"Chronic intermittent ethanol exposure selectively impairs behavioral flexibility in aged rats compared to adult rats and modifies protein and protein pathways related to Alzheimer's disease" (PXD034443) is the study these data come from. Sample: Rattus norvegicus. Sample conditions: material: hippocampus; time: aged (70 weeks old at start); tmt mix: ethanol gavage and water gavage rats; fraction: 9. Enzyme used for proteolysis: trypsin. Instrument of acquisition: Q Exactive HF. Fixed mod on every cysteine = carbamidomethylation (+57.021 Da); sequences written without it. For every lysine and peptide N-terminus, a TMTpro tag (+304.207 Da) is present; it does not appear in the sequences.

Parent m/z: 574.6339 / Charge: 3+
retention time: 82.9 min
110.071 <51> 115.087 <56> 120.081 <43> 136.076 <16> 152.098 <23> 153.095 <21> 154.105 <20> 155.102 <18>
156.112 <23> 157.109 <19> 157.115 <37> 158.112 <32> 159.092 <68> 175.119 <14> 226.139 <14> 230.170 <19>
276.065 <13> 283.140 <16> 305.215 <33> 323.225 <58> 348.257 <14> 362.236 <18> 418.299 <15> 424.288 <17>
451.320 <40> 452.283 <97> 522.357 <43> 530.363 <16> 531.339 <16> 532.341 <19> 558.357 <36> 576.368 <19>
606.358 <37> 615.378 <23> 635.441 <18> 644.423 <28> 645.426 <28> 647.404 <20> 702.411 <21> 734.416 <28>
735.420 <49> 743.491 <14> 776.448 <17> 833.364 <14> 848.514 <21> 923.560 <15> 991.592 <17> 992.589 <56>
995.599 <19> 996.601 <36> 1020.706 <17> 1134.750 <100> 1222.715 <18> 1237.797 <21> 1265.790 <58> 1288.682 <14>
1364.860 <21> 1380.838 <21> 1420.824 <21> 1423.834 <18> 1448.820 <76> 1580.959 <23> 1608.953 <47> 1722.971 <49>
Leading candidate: SIAAELDELADDR
How sure: 0.85
Chemical formula: C66[13C]7H121N17[15N]2O28; Calculated monoisotopic mass: 1720.8804 Da; Mass error: -0.3 ppm; Bonds covered: 5 of 12; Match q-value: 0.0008; From protein: Syntaxin 16 (Stx16, D3Z9R7); Residues: 41-53; Precursor neutral mass: 1720.880 Da; Order not fixed by the main ion series: S1-A3, D7-D12
Explained peaks:
110.071 <51>[?] 115.087 <56>[?] 120.081 <43>[?] 136.076 <16>[?] 152.098 <23>[?] 153.095 <21>[?] 154.105 <20>[?] 155.102 <18>[?]
156.112 <23>[?] 157.109 <19>[y_1-18] 157.115 <37>[?] 158.112 <32>[?] 159.092 <68>[?] 175.119 <14>[y_1] 226.139 <14>[?] 230.170 <19>[?]
276.065 <13>[?] 283.140 <16>[?] 305.215 <33>[intact tag] 323.225 <58>[?] 348.257 <14>[?] 362.236 <18>[?] 418.299 <15>[?] 424.288 <17>[?]
451.320 <40>[?] 452.283 <97>[?] 522.357 <43>[?] 530.363 <16>[?] 531.339 <16>[?] 532.341 <19>[?] 558.357 <36>[b_3-18] 576.368 <19>[b_3]
606.358 <37>[?] 615.378 <23>[?] 635.441 <18>[?] 644.423 <28>[?] 645.426 <28>[?] 647.404 <20>[b_4] 702.411 <21>[?] 734.416 <28>[?]
735.420 <49>[?] 743.491 <14>[?] 776.448 <17>[b_5] 833.364 <14>[y_7] 848.514 <21>[?] 923.560 <15>[?] 991.592 <17>[?] 992.589 <56>[?]
995.599 <19>[?] 996.601 <36>[?] 1020.706 <17>[?] 1134.750 <100>[?] 1222.715 <18>[?] 1237.797 <21>[?] 1265.790 <58>[?] 1288.682 <14>[?]
1364.860 <21>[?] 1380.838 <21>[?] 1420.824 <21>[?] 1423.834 <18>[?] 1448.820 <76>[?] 1580.959 <23>[?] 1608.953 <47>[?] 1722.971 <49>[?]